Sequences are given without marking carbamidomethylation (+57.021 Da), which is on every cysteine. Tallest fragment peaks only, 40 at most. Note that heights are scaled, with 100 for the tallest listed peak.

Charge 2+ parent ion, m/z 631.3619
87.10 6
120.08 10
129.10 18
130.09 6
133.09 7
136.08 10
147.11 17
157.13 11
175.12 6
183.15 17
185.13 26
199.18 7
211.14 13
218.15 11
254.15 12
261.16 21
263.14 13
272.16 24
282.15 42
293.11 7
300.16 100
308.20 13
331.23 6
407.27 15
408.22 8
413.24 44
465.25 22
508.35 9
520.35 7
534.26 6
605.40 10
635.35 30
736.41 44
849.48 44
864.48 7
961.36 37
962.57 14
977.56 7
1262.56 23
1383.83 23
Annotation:
  147.11 y1 +K
  261.16 y2 +N
  408.22 y3 +F
  465.25 y4 +G
  635.35 y6 +GL
  736.41 y7 +T
  849.48 y8 +L
  962.57 y9 +I
  300.16 b3 +(+27.99)-ASL
  413.24 b4 +I
  129.10 y1-H2O
  130.09 y1-NH3
  282.15 b3-H2O
  272.16 a3
  120.08 imm F
Ranking:
* (+27.99)-ASLILTGLGFNK, favoured
* AS(+27.99)LILTGLGFNK, outside chance
The fragments leave the site open.
Protein: ABC transporter domain-containing protein (SMACR_05099, A0A8S8ZWU8); Residues: 205-216; Species: Sordaria macrospora

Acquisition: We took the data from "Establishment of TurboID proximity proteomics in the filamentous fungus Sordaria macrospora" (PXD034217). Species sampled: Sordaria macrospora. Conditions of this sample: material: mycelium; medium: Sordaria Westergaard's medium with 50 nM biotin and 40 mg/L arginine; time: 4 days growth; treatment: biotin boost 10 µM, 30 min; extract: biotin affinity purification (Strep-Tactin). Proteins were subjected to digestion with trypsin. Acquisition was done on Q Exactive HF. Multiply charged fragments may be listed at their singly charged m/z, since the data were charge-deconvoluted.